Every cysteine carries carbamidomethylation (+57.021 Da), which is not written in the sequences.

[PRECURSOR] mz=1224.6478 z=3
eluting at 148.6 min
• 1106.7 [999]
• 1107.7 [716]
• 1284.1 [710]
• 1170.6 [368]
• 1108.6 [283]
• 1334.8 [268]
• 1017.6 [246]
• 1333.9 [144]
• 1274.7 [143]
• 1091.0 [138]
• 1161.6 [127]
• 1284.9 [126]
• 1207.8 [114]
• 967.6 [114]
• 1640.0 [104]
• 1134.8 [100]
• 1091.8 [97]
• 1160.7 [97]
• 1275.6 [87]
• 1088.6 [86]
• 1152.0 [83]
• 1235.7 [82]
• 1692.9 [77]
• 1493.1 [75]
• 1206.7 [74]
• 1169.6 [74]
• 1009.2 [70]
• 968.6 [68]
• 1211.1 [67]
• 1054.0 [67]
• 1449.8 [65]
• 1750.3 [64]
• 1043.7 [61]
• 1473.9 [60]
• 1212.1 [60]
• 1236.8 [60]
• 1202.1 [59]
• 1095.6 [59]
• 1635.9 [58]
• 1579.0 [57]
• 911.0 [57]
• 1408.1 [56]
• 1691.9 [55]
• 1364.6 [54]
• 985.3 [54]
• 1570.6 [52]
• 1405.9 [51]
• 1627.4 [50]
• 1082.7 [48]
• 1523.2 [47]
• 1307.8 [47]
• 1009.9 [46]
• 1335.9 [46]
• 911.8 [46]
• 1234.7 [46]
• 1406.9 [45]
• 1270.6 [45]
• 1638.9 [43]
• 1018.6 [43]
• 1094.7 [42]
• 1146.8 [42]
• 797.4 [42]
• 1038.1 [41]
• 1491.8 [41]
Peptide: TNELIRPPICNVDQAVLVFSAVQPSFSTALLDR via the M+1 peak
Match confidence: 30%
Lower-ranked matches: TN[Deamidated]ELIRPPICNVDQAVLVFSAVQPSFSTALLDR (30%); TNELIRPPICN[Deamidated]VDQAVLVFSAVQPSFSTALLDR (15%); TNELIRPPICNVDQ[Deamidated]AVLVFSAVQPSFSTALLDR (10%)
Peak labels for the leading candidate:
  911.0 b16++
  967.6 b17++
  1088.6 y10-H2O+
  1091.0 b19++
  1106.7 y10+
  1107.7 y10+ M+1
  1160.7 b21-H2O++
  1169.6 b21++
  1234.7 y11+
  1333.9 y12+
  1491.8 y14+
  1638.9 y15+

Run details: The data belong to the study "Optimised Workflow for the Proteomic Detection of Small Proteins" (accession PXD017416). The sample under study is from Bacillus subtilis subsp. subtilis str. 168. The sample: strain: 168 trp+; material: cells; extract: trypsin digest; method: LTQ Orbitrap Elite, CID. Proteins were cut into peptides with trypsin. Fragmentation was done with CID. Fragment masses are of low resolution, good to about 0.5 m/z.